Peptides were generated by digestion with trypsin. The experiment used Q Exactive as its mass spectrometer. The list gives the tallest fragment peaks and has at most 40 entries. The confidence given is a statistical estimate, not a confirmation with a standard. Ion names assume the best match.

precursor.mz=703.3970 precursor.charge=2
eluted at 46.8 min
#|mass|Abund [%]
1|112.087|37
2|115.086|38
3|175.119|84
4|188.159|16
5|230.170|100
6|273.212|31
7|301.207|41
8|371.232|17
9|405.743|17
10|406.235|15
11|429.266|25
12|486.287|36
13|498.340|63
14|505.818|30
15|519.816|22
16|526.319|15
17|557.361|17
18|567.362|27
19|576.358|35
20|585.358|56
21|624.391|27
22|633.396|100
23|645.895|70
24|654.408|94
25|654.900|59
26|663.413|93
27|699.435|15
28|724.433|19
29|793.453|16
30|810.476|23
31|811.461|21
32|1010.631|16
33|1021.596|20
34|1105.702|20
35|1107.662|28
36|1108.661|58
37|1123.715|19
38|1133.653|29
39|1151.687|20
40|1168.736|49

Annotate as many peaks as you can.
| m/z | ion |
|---|---|
| 175.119 | y(1) +R |
| 498.340 | y(4) +PLL |
| 301.207 | b(1) +[TMT6plex]-A |
| 429.266 | b(2) +Q |
| 486.287 | b(3) +G |
| 585.358 | b(4) +V |
| 371.232 | b(5)²⁺ +R |
| 567.362 | y(5)-H3PO4 |
| 724.433 | b(5)-NH3 |
| 810.476 | b(6)-H3PO4 |
| 405.743 | b(6)-H3PO4²⁺ |
| 273.212 | a(1) |
| 557.361 | a(4) |
| 654.408 | p-H3PO4²⁺ |
| 112.087 | immonium R-NH3 |
| 230.170 | whole tag |

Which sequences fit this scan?
[TMT6plex]-AQGVRS[Phospho]PLLR
Probability correct: 0.99